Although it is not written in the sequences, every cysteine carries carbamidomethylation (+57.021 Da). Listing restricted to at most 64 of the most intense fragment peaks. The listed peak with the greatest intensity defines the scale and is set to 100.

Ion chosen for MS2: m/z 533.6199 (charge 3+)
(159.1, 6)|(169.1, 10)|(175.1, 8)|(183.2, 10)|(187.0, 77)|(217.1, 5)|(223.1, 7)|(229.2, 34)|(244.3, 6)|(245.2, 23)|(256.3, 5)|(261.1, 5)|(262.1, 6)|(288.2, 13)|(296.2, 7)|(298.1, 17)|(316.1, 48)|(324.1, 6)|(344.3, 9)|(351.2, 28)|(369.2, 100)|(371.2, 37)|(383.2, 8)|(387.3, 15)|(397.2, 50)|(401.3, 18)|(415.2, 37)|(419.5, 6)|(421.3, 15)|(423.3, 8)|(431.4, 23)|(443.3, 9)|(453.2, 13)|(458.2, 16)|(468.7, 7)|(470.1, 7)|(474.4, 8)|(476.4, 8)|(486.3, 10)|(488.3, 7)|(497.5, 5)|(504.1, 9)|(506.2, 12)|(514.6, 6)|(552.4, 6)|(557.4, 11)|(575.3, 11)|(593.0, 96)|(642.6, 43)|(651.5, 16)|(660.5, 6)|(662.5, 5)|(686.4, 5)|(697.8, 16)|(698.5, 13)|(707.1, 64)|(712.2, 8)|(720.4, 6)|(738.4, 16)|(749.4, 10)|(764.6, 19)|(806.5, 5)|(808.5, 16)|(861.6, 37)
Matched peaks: 175.1 y1 +R; 288.2 y2 +L; 401.3 y3 +L; 651.5 y5 +HI; 861.6 y7 +PL; 431.4 y7++; 593.0 y9++ +CY; 642.6 y10++ +V; 707.1 y11++ +E; 187.0 b2 +AD; 316.1 b3 +E; 415.2 b4 +V; 575.3 b5 +C; 738.4 b6 +Y; 169.1 b2-H2O; 298.1 b3-H2O; 397.2 b4-H2O; 159.1 a2; 764.6 y6 or y12++
Candidates:
* ADEVCYPLHILLR: very high, 99%
PTMs: only the fixed ones
Formula: C72H115N19O20S
Theoretical neutral mass: 1597.8286 Da
Explained intensity: 52%
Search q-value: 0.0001
Observed mass: 1597.838 Da

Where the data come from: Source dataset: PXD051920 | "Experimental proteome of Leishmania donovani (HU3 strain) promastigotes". The origin of the sample is Leishmania donovani. Mid-log promastigotes lysed in SDS/urea buffer; S-Trap trypsin digestion or short-run SDS-PAGE in-gel digestion with trypsin or chymotrypsin; C18 desalting; nanoLC (180 min gradient, C18) on LTQ-Orbitrap Velos Pro, top-20 DDA with dynamic exclusion. Experimental condition: strain: HU3; material: promastigote cells; time: mid-logarithmic growth phase; medium: RPMI with 10% fetal bovine serum and hemin. The proteins were cleaved with trypsin. Instrument for these spectra: LTQ Orbitrap Velos. The fragment scans are low resolution (about ±0.5 m/z).